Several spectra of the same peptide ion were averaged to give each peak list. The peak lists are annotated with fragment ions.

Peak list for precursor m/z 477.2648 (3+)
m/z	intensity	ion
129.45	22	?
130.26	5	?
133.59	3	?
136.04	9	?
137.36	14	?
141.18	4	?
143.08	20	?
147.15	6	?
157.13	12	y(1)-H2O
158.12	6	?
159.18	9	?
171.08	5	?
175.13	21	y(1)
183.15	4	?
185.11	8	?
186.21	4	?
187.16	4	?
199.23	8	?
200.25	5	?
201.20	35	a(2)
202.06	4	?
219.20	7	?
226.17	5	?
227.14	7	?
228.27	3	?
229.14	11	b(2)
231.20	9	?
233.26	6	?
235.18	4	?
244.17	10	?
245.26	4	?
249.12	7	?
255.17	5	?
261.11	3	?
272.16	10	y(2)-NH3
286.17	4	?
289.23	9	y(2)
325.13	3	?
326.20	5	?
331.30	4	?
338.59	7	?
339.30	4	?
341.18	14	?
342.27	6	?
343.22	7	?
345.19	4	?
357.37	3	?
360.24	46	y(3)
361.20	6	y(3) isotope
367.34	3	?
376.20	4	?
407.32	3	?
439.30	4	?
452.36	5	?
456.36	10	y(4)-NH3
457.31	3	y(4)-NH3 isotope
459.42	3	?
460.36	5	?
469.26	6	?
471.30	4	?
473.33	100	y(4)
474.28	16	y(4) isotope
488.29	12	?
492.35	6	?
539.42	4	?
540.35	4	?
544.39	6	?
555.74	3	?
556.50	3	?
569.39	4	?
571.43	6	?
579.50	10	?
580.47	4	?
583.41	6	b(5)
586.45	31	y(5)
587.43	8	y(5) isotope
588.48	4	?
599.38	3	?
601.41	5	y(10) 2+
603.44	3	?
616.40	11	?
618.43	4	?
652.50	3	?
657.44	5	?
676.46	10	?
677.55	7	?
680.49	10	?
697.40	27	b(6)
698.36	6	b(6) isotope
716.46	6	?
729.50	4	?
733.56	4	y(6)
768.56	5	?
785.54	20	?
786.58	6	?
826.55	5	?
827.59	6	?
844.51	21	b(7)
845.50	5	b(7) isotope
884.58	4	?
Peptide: DLKPENFLLANR, 99%
Modified residues: none | Chemical formula: C64H104N18O19 | Calculated mass: 1428.7725 Da | Intensity explained: 44%

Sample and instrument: Organism(s): Zea mays. For these spectra the fragmentation method was HCD. Fragment tolerance: 0.5 m/z.